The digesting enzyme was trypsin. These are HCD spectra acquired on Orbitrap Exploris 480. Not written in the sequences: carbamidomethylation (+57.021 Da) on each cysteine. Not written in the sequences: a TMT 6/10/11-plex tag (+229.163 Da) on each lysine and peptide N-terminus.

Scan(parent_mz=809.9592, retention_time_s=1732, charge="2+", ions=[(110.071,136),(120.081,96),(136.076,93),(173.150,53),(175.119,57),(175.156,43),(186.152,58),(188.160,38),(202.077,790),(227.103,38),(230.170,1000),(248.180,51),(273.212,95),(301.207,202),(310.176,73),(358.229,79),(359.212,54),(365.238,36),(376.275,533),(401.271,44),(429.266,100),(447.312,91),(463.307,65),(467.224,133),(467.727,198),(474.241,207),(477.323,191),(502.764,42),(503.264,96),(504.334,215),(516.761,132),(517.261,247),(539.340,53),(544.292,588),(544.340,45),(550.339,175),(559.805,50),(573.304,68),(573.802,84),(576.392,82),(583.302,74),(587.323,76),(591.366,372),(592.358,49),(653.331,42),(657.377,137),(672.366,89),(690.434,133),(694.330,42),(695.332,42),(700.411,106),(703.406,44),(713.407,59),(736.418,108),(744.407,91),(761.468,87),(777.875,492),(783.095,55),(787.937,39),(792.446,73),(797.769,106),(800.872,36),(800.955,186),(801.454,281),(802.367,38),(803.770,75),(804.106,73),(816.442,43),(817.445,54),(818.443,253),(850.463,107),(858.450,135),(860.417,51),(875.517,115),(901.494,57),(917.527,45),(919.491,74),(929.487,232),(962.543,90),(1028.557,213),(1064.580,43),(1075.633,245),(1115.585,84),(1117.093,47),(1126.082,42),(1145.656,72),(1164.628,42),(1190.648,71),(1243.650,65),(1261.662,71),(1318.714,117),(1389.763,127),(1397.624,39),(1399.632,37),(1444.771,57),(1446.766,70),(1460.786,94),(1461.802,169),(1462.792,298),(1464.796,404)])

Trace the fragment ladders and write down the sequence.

At charge 2+, a precursor m/z of 809.9592 gives a neutral mass of 1617.904 Da.

y ions in order from the C-terminus, measured from water plus a proton (19.018):
y1 376.275: +357.257 = K(+229.16)
y2 447.312: +71.037 = A
y3 504.334: +57.022 = G
y4 591.366: +87.032 = S
y5 690.434: +99.068 = V
y6 761.468: +71.034 = A
y7 875.517: +114.049 = N
y8 962.543: +87.026 = S
y9 1075.633: +113.090 = L/I
y10 1190.648: +115.015 = D
y ion 1318.714: +128.066 = possibly Q, or A + G
Delta mass, final y ion to intact peptide (MH+): 300.20 = A with the terminal +229.16

In the b series, reading runs from the N-terminus and begins at a proton (1.007):
b1 301.207: +300.200 = A with the terminal +229.16
b2 358.229: +57.022 = G
b3 429.266: +71.037 = A
b4 544.292: +115.026 = D
b5 657.377: +113.085 = L/I
b6 744.407: +87.030 = S
b7 858.450: +114.043 = N
b8 929.487: +71.037 = A
b9 1028.557: +99.070 = V
b10 1115.585: +87.028 = S
b ion 1243.650: +128.065 = possibly Q, or A + G
From the final b ion to the whole peptide (MH+ minus water): 357.25 = K(+229.16)

The peptide comes out as AGADLSNAVSGAK, calculated mass 1617.909 Da. The mass differences alone cannot distinguish L from I.

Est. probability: 99%
Assigned peaks: 376.275 y1 | 447.312 y2 | 504.334 y3 | 591.366 y4 | 690.434 y5 | 761.468 y6 | 875.517 y7 | 962.543 y8 | 1075.633 y9 | 1190.648 y10 | 1318.714 y12 | 301.207 b1 | 358.229 b2 | 429.266 b3 | 544.292 b4 | 657.377 b5 | 744.407 b6 | 858.450 b7 | 929.487 b8 | 1028.557 b9 | 1115.585 b10 | 1243.650 b12 | 587.323 y10-NH3++ | 273.212 a1 | 401.271 a3 | 901.494 a8 | 800.955 parent-H2O++ | 801.454 parent-NH3++ | 230.170 cleaved tag